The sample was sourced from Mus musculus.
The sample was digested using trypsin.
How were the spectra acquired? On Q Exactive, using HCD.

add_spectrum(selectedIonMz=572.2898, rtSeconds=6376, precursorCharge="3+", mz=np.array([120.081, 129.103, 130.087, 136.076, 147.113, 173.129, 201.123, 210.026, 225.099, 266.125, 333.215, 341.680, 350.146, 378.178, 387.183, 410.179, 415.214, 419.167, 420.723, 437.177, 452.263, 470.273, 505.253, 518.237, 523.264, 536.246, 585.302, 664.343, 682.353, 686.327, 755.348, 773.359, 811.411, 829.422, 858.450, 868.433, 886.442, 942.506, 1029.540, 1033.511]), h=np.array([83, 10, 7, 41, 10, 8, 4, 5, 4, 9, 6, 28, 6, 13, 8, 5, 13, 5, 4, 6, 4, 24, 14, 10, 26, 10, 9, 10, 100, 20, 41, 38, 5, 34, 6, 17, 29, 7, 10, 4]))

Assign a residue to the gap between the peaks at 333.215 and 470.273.
Between the peaks lies a gap of 137.058, matching histidine (H), for which the residue mass is 137.059.

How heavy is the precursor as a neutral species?
1713.848 Da = 3 × (m/z − 1.00728).

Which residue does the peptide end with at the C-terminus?
K = lysine.

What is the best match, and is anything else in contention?
* HQGSLYSLFPDHSVK - almost certain, 99%

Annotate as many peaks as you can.
120.081: Imm-F
129.103: y1-H2O
130.087: y1-NH3
136.076: Imm-Y
147.113: y1
173.129: internal SL-CO
201.123: internal SL
225.099: internal HS
266.125: b2
333.215: y3
341.680: y6++
350.146: internal PDH
378.178: b7-H2O++
387.183: b7++
410.179: b4
415.214: y7++
437.177: internal PDHS
452.263: y4-H2O
470.273: y4
505.253: b5-H2O
523.264: b5
536.246: internal PDHSV
585.302: y5
664.343: y6-H2O
682.353: y6
686.327: b6
755.348: b7-H2O
773.359: b7
811.411: y7-H2O
829.422: y7
858.450: a8
868.433: b8-H2O
886.442: b8
942.506: y8
1029.540: y9
1033.511: b9

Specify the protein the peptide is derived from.
Regucalcin (Rgn, Q64374), residues 130 to 144.

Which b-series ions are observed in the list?
b2, b4, b5, b6, b7, b8 and b9.

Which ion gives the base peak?
Ion y6 is the peak at m/z 682.353: the last 6 residues (PDHSVK), charge 1+.